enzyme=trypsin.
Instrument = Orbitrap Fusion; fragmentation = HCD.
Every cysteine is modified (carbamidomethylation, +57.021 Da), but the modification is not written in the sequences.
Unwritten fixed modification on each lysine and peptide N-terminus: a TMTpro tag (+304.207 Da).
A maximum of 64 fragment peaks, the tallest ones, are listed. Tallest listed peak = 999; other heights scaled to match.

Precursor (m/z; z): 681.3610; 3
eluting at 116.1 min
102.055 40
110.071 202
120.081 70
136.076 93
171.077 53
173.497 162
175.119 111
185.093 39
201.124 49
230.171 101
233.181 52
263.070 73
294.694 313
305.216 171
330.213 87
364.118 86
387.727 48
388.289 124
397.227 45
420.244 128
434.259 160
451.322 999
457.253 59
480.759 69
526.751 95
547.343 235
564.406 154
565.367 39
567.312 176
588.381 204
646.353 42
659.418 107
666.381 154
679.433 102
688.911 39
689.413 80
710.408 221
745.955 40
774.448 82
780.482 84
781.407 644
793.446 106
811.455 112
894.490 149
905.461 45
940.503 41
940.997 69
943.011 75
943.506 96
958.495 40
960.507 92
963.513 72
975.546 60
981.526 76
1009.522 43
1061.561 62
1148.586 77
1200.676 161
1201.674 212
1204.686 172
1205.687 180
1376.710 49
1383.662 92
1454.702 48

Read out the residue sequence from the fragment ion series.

Taking the precursor at m/z 681.3610 with its charge of 3+, we get a neutral mass of 2041.061 Da.

In the y series, reading runs from the C-terminus and begins at water plus a proton (19.018):
y1 451.322: +432.304 = K(+304.21)
y2 588.381: +137.059 = H
y3 659.418: +71.037 = A
y4 774.448: +115.030 = D
y6 960.507: +186.059 = perhaps A + D, or E + G (order unknown)
y7 1061.561: +101.054 = T
y8 1148.586: +87.025 = S
y10 1376.710: +228.124 = perhaps D + L/I, or E + V (order unknown)
From the final y ion to the full peptide (MH+): 665.36 = a gap that this step does not resolve

The b series goes from the N-terminus, and its starting value is a proton (1.007):
b1 420.244: +419.237 = D with the terminal +304.21
b2 567.312: +147.068 = F
b3 666.381: +99.069 = V
b4 781.407: +115.026 = D
b5 894.490: +113.083 = L/I
b6 981.526: +87.036 = S
b? 1383.662: +402.136 = a gap that this step does not resolve
b? 1454.702: +71.040 = A
Taking water and the last b ion from MH+ leaves 569.36 = perhaps H + K(+304.21) (order unknown)

Partial sequence: DFVDLST[186.059 Da]DAHK. L stands for leucine or isoleucine, which have the same mass.

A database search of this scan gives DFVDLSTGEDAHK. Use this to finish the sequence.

186.059 = GE (calculated 186.064)
Calculated mass 2041.061 Da; observed 2041.061 Da.

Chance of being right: 0.99
Peaks accounted for: 451.322 y1, 588.381 y2, 294.694 y2^2+, 659.418 y3, 330.213 y3^2+, 774.448 y4, 387.727 y4^2+, 960.507 y6, 480.759 y6^2+, 1061.561 y7, 1148.586 y8, 1376.710 y10, 420.244 b1, 567.312 b2, 666.381 b3, 781.407 b4, 894.490 b5, 981.526 b6, 1383.662 b10, 1454.702 b11, 963.513 b6-H2O, 201.124 int. LS, 102.055 imm. E, 110.071 imm. H, 120.081 imm. F, 305.216 tag ion
Probably mixed in: EIYTM(+15.99)DSTTDIK, 3+, precursor 681.03. Ions: 547.343 b2, 564.406 y2, 679.433 y3, 710.408 b3, 780.482 y4, 811.455 b4, 958.495 b5